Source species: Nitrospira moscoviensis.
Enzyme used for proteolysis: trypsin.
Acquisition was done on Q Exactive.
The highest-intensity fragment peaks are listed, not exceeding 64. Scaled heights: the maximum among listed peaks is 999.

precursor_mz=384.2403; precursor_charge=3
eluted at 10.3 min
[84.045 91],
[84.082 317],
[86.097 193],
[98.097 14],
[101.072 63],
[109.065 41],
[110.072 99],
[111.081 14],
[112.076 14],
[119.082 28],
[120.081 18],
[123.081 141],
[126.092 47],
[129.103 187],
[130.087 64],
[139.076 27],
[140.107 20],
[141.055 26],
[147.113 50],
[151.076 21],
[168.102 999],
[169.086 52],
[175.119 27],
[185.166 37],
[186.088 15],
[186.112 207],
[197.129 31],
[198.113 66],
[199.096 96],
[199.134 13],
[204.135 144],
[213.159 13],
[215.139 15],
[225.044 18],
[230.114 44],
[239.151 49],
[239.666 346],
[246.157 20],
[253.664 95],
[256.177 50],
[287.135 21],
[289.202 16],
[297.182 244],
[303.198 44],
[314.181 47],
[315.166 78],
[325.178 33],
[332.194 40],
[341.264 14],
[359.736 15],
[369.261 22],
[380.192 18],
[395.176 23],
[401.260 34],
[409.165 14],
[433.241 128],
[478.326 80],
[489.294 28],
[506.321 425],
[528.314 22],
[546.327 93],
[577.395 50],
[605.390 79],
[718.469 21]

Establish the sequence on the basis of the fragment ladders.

The precursor at m/z 384.2403, charge 3+, has a neutral mass of 1149.699 Da.

From a start of water plus a proton (19.018), the y ions read from the C-terminal end:
y1 147.113: +128.095 = K
y2 204.135: +57.022 = G
y3 332.194: +128.059 = Q
y4 433.241: +101.047 = T
y5 546.327: +113.086 = L/I
Spacing between the final y ion and MH+: 604.38 = a stretch of undetermined residues

b series | from N-terminus | start H+ (1.007):
b2 256.177: +255.170 = a mass that would fit R + V
b3 369.261: +113.084 = L/I
b4 506.321: +137.060 = H
b5 605.390: +99.069 = V
b6 718.469: +113.079 = L/I

Sequence with mass gaps: <gap 255.170>LHVLTQGK. I and L are not distinguished.

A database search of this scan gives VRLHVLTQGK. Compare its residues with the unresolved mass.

- VR: calculated 255.170, observed 255.170
Total: 1149.698 Da calculated, 1149.699 Da from the precursor.

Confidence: secure, 99%
Labelled peaks:
- y1, 147.113
- y2, 204.135
- y3, 332.194
- y4, 433.241
- y5, 546.327
- b2, 256.177
- b3, 369.261
- b4, 506.321
- b4++, 253.664
- b5, 605.390
- b5++, 303.198
- b6, 718.469
- y1-H2O, 129.103
- y1-NH3, 130.087
- y3-H2O, 314.181
- y3-NH3, 315.166
- y5-H2O, 528.314
- b2-NH3, 239.151
- b2-NH3++, 120.081
- b4-NH3, 489.294
- b7-H2O++, 401.260
- a3, 341.264
- a4, 478.326
- a5, 577.395
- TQG internal, 287.135
- imm(Q-NH3), 84.045
- imm(K-NH3), 84.082
- imm(L/I), 86.097
- imm(Q), 101.072
- imm(H), 110.072